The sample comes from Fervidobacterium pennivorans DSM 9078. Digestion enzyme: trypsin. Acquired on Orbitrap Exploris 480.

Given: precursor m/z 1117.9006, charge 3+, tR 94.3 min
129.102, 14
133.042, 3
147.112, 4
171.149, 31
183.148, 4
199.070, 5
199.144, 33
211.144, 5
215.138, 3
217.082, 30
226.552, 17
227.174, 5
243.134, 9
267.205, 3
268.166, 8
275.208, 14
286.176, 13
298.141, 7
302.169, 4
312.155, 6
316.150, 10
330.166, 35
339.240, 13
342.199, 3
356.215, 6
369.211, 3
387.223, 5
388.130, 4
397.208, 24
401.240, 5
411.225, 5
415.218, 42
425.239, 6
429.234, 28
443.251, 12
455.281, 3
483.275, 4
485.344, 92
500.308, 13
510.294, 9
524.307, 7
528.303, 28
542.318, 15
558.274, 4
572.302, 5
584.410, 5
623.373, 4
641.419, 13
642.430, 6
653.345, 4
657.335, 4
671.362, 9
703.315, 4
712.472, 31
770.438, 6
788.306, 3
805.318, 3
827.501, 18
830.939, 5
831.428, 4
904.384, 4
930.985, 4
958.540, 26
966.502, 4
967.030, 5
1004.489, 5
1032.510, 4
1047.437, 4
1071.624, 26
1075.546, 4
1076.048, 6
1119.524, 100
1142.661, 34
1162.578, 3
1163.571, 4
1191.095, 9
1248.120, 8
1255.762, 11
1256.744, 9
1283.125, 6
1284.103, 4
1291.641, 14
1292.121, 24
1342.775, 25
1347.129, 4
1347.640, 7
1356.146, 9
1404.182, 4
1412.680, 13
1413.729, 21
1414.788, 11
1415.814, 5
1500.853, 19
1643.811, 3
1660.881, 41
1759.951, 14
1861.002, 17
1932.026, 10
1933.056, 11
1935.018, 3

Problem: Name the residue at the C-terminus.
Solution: K = lysine.

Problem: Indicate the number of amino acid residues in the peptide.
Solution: 33 residues.

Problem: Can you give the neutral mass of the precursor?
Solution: The m/z less the proton mass (1.00728), all multiplied by 3, is 3350.680 Da.

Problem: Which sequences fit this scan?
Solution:
1. VVSEILESNGSSSMATVC(+57.02)SASLALMDAGVPIKK (99%)

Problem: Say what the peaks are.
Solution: [(129.102, "y1-H2O"), (133.042, "imm. C(cam)"), (147.112, "y1"), (171.149, "a2"), (183.148, "internal PI-CO"), (199.070, "internal SE-H2O"), (199.144, "b2"), (211.144, "internal PI"), (215.138, "internal EI-CO"), (217.082, "internal SE"), (227.174, "internal IL"), (243.134, "internal EI"), (268.166, "b3-H2O"), (275.208, "y2"), (286.176, "b3"), (298.141, "internal VSE-H2O"), (312.155, "internal SEI-H2O"), (316.150, "internal VSE"), (330.166, "internal SEI"), (339.240, "internal PIK"), (387.223, "a4"), (397.208, "b4-H2O"), (415.218, "b4"), (429.234, "internal VSEI"), (443.251, "internal SEIL"), (485.344, "y4"), (500.308, "a5"), (510.294, "b5-H2O"), (528.303, "b5"), (584.410, "y5"), (623.373, "b6-H2O"), (712.472, "y7"), (770.438, "b7"), (827.501, "y8"), (830.939, "y16++"), (930.985, "y18++"), (958.540, "y9"), (966.502, "y19++"), (1071.624, "y10"), (1075.546, "y21++"), (1076.048, "y21++ M+1"), (1142.661, "y11"), (1162.578, "y23++"), (1191.095, "y24++"), (1248.120, "y25++"), (1255.762, "y12"), (1283.125, "y26-NH3++"), (1291.641, "y26++"), (1342.775, "y13"), (1347.129, "y27-H2O++"), (1347.640, "y27-NH3++"), (1356.146, "y27++"), (1404.182, "y28-NH3++"), (1412.680, "y28++"), (1500.853, "y15"), (1660.881, "y16"), (1759.951, "y17"), (1861.002, "y18"), (1932.026, "y19")]

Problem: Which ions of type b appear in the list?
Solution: b2, b3, b4, b5 and b7.

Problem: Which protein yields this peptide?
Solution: Polyribonucleotide nucleotidyltransferase (pnp, H9U9Z9), residues 432 to 464.